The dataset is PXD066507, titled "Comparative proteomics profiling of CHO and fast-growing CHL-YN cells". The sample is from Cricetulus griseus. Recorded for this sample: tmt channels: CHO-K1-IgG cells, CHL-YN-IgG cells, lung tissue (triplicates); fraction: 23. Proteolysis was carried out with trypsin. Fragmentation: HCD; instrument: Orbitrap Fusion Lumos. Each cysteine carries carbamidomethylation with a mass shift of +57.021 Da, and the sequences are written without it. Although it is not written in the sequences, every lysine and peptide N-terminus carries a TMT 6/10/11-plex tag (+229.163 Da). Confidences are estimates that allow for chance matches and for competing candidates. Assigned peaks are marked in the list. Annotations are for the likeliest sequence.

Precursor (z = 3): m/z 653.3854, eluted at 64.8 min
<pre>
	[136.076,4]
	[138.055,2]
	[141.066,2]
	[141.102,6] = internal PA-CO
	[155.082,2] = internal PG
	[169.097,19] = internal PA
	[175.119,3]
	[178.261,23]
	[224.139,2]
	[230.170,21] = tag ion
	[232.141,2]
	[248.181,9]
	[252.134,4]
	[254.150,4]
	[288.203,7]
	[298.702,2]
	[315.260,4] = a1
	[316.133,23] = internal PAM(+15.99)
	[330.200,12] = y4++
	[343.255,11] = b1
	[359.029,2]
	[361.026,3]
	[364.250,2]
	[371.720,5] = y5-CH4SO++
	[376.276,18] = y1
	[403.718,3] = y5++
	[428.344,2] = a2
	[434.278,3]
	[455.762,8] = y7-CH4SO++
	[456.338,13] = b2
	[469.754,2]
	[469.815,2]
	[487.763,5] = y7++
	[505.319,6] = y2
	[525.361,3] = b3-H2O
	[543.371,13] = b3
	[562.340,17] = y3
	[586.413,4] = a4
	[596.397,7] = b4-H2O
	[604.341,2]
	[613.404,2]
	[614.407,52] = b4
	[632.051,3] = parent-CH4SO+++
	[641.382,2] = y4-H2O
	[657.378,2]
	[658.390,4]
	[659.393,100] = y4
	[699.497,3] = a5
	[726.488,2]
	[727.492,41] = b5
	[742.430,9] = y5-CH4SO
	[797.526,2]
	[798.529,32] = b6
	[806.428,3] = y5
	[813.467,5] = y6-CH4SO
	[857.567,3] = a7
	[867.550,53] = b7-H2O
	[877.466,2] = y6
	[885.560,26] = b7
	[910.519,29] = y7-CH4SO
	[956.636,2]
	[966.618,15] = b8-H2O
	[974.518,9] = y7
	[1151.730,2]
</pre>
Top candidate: LISALASVPAM(+15.99)PGEK [99%]
PTMs: oxidation on M11
Chemical formula: C82[13C]8H154N18[15N]2O25S
Calculated monoisotopic mass: 1957.1324 Da
Precursor error: +1.0 ppm
Bond coverage: 14 of 14
Residues the ladder does not order: none